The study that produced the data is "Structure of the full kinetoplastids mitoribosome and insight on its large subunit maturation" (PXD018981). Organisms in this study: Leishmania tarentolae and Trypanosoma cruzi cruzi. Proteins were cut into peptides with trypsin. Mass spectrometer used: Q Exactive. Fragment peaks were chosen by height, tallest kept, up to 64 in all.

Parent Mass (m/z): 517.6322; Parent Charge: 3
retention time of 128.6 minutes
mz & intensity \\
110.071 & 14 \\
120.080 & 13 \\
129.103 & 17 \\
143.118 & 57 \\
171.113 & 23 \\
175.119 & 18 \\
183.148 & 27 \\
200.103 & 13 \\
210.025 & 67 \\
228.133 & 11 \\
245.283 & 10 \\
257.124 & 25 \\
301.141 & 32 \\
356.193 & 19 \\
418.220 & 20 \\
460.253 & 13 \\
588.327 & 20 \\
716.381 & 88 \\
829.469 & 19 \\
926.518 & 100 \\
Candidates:
- GIVGAQVPIGAGLGWR, fairly confident
Matched intensity: 68% | Bond coverage: 7 of 15 | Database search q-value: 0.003 | Stretches of unproven order: G1-I2, V3-V7, G10-A11, G12-L13, G14-W15
Assigned peaks: y9 926.518 | y7 716.381 | a2 143.118 | internal-GAQ 257.124 | b2 171.113 | y3 418.220 | y5 588.327 | y8 829.469 | internal-VGAQ 356.193 | y1 175.119 | internal-AQ 200.103 | internal-QV 228.133